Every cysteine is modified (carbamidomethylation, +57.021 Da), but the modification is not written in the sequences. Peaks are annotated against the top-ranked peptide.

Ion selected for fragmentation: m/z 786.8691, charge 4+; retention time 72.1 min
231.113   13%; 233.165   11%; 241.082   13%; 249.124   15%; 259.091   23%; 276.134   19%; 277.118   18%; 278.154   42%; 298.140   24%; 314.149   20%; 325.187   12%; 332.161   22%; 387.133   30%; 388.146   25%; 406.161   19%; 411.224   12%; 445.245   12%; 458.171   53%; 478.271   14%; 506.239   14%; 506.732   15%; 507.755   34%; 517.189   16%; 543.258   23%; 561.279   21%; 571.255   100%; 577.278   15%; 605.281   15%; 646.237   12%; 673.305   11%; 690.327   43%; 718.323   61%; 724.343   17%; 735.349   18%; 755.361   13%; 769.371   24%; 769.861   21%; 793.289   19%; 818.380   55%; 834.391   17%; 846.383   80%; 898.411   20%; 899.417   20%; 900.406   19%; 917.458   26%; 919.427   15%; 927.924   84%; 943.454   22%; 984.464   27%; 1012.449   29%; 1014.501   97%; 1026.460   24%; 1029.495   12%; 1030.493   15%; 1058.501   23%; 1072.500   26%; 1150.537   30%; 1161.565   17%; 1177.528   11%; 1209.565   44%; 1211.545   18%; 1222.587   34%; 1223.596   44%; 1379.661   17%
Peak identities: {"internal FQ": 276.134, "y2": 278.154, "internal PEA": 298.140, "internal PSF-H2O": 314.149, "internal PSF": 332.161, "b3": 387.133, "internal PEAL": 411.224, "internal PSFL": 445.245, "b4": 458.171, "y4": 478.271, "a5": 543.258, "b5": 571.255, "y10²⁺": 605.281, "y12²⁺": 690.327, "b6": 718.323, "y14²⁺": 769.371, "b7": 846.383, "y16²⁺": 899.417, "y17²⁺": 927.924, "y8": 943.454, "y18²⁺": 984.464, "b9-H2O": 1012.449, "y9": 1072.500, "b10": 1177.528, "y10": 1209.565, "y12": 1379.661}
Plausible peptides:
#1 CPEALFQPSFLGMESAGIHETSYNSIMK	near certain
PTMs: only the fixed ones
Elemental formula: C138H210N34O44S3
Theoretical neutral mass: 3143.4402 Da
Error: +2.2 ppm
Bond coverage: 15 of 27
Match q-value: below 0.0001
Order not shown by the fragments: C1-E3, P8-F10, M13-E14, S15-A16, G17-I18, T21-N24, S25-I26, M27-K28

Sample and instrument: Protein cleavage by trypsin. For these spectra the fragmentation method was HCD.